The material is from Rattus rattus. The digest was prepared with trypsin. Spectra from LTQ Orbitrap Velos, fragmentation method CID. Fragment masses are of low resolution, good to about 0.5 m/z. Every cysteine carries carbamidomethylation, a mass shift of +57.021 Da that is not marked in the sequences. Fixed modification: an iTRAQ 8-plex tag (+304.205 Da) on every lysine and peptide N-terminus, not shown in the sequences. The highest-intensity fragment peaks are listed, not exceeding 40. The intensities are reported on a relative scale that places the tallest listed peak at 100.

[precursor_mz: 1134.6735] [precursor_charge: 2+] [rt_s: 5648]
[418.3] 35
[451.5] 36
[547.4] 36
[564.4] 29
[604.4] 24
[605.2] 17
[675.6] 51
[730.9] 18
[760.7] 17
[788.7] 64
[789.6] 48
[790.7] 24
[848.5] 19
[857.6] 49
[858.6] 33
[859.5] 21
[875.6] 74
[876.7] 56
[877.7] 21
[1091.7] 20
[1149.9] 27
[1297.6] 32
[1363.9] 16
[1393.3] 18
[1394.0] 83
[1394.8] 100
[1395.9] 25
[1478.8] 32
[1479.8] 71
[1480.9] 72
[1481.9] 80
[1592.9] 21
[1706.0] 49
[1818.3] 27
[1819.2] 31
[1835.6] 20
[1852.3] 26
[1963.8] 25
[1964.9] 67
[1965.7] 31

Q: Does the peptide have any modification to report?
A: The answer is no.

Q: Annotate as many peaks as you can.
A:
* 451.5 = y1
* 564.4 = y2
* 1149.9 = y7
* 1394.0 = y9
* 1480.9 = y10
* 418.3 = b1
* 547.4 = b2
* 675.6 = b3
* 788.7 = b4
* 875.6 = b5
* 1363.9 = b9
* 1478.8 = b10
* 1818.3 = b13
* 857.6 = b5-H2O
* 760.7 = a4
* 1091.7 = a7
* 858.6 = b5-H2O+i
* 1481.9 = y10+i
* 1819.2 = b13+i

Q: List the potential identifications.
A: IEQLSPFPFDLLLK (99%)

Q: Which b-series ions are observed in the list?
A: b1, b2, b3, b4, b5, b9, b10 and b13.

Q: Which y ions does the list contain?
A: y1, y2, y7, y9 and y10.

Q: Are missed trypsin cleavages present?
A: Zero.

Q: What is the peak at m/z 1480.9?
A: At m/z 1480.9 the ion is y10, which denotes the last 10 residues (SPFPFDLLLK), charge 1+.